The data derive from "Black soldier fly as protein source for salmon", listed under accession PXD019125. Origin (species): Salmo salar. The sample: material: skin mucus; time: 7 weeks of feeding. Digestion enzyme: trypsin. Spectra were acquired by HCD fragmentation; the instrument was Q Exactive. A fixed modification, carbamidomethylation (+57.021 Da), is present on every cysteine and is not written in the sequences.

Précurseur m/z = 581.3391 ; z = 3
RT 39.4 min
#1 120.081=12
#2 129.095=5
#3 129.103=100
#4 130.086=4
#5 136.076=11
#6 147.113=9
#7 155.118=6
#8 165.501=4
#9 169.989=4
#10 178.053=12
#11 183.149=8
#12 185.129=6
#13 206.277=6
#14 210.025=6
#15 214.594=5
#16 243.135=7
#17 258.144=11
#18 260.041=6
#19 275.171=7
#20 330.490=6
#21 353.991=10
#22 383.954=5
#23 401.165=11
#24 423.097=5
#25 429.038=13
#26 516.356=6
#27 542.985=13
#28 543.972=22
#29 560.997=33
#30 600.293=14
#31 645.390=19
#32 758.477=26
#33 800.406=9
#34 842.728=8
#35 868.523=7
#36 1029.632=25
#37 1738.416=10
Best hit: KAPSSELSALIEKLQK [0.99]
Modified residues: none
Chemical formula: C77H136N20O25
Mass error: -1.8 ppm
Backbone bonds with an ion: 8 of 15
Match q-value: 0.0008
Observed mass: 1740.995 Da
Order taken from the database: K1-E6, A9-L10, K13-L14
Identified fragments: y(1)-H2O 129.10, y(1)-NH3 130.09, y(1) 147.11, y(2)-NH3 258.14, y(2) 275.17, int(PSSE) 401.17, y(4) 516.36, b(6) 600.29, y(5) 645.39, y(6) 758.48, b(8) 800.41, y(9) 1029.63